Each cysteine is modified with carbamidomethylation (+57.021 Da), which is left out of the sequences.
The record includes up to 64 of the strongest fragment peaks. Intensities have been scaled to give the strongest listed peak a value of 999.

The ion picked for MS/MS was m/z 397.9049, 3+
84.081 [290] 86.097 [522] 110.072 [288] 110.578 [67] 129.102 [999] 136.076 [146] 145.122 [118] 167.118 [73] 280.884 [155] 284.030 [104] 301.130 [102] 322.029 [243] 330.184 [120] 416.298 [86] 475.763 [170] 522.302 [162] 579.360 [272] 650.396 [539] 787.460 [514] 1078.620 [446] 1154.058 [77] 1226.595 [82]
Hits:
  LKYHAYLRK [confident, 99%]
Monoisotopic mass: 1190.6924 Da
Intensity explained: 78%
Bonds covered: 6 of 8
From protein: 60S ribosomal protein L16 (BJF96_g6488, A0A2J8ENU3)
Residues: 53-61
Neutral mass: 1190.693 Da
Residues whose order the peaks leave open: L7-K9
Assigned peaks:
| m/z | ion |
|---|---|
| 84.081 | immonium K-NH3 |
| 86.097 | immonium L/I |
| 110.072 | immonium H |
| 129.102 | y1-H2O |
| 136.076 | immonium Y |
| 301.130 | internal YH |
| 416.298 | y3 |
| 475.763 | y7 2+ |
| 579.360 | y4 |
| 650.396 | y5 |
| 787.460 | y6 |
| 1078.620 | y8 |

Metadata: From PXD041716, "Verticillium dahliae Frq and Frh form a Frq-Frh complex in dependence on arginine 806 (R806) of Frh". Sample from Verticillium dahliae JR2. The sample: strain: JR2; material: mycelium; medium: simulated xylem medium; time: 2 days; extract: GFP pull-down eluate. Peptides were produced with trypsin as the protease. The spectra were recorded on Q Exactive HF. Multiply charged fragments may be listed at their singly charged m/z, since the data were charge-deconvoluted.